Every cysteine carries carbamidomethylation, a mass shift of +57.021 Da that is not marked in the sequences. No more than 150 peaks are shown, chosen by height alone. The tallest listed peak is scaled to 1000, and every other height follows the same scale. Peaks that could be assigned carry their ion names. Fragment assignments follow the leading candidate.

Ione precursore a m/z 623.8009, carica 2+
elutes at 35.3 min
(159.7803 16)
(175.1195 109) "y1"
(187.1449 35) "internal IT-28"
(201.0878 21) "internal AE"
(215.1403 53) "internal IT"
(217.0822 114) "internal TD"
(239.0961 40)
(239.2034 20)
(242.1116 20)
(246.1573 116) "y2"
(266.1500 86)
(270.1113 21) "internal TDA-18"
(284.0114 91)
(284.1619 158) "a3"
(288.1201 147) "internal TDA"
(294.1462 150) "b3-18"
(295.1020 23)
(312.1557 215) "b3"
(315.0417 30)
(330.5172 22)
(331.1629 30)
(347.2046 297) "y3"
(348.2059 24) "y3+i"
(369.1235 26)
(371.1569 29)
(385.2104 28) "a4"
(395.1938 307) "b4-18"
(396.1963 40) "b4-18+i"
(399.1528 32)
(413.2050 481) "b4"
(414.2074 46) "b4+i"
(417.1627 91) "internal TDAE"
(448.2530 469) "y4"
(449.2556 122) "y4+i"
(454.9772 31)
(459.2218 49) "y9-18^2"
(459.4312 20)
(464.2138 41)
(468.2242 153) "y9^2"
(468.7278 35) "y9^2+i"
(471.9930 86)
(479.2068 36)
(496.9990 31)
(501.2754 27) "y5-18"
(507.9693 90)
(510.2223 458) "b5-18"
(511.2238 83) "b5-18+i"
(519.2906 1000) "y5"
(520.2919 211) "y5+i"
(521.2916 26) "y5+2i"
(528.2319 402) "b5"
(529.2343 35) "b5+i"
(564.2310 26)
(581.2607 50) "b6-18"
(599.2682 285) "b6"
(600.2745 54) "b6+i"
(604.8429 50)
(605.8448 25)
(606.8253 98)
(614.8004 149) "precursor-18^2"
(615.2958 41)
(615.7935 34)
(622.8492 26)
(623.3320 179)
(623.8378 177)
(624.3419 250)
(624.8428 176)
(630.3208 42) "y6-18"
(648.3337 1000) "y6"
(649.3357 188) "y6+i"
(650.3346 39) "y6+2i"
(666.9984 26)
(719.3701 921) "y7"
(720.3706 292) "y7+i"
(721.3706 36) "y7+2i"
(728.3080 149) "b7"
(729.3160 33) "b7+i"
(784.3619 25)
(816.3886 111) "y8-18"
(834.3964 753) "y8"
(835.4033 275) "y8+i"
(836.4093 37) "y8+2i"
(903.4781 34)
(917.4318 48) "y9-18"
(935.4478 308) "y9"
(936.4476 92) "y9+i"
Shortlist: {"[Gln->pyro-Glu]-QSITDAEATTAR": "confident"}
Elemental formula: C50H83N15O22
Explained intensity: 84%
Cleavages seen: 9 of 11
Protein: Ankyrin repeat and SOCS box protein 10 (ASB10, Q8WXI3)
Position in protein: 261-272
Precursor neutral mass: 1245.587 Da
Stretches of unproven order: Q1-I3

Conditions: Biological source: Homo sapiens. Fragmentation: HCD.